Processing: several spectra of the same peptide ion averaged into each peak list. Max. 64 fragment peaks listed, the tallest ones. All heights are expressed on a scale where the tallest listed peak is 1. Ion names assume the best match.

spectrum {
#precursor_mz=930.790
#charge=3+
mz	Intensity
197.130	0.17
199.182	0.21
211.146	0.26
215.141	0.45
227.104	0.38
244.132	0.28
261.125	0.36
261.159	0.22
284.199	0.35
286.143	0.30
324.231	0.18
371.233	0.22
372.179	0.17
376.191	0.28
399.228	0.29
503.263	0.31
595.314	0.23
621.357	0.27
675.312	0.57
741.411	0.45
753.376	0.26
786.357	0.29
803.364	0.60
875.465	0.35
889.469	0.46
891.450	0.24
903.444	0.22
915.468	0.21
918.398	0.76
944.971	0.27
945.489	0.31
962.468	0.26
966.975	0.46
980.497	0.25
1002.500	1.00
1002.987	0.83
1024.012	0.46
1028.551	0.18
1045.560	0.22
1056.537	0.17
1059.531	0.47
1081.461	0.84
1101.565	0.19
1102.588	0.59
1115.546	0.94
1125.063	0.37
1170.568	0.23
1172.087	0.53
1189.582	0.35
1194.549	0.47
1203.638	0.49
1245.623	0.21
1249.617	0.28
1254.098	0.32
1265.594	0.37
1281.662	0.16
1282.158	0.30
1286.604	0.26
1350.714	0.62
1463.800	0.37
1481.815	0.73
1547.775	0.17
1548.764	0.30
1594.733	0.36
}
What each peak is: 1002.99 b18²⁺, 1481.82 y12, 1059.53 y18²⁺, 1194.55 b11, 1024.01 y17²⁺, 741.41 y12²⁺, 1463.80 y12-H2O, 1125.06 y19²⁺, 284.20 b3, 1189.58 y20²⁺, 1254.10 y21²⁺, 244.13 y2-NH3, 944.97 y15²⁺, 980.50 y16²⁺, 261.16 y2, 915.47 y7, 1028.55 y8, 372.18 IEE internal
Peptide: GLIEEMASAYEDPKEVIEFYSKNK
Chance of being right: 99%
Other possibilities: nothing close
Formula: C125H192N28O42S | Intensity explained: 28% | Backbone bonds with an ion: 13 of 23 | Protein's organism: Escherichia coli

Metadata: The biological source of the sample is Escherichia coli. Fragmentation by HCD.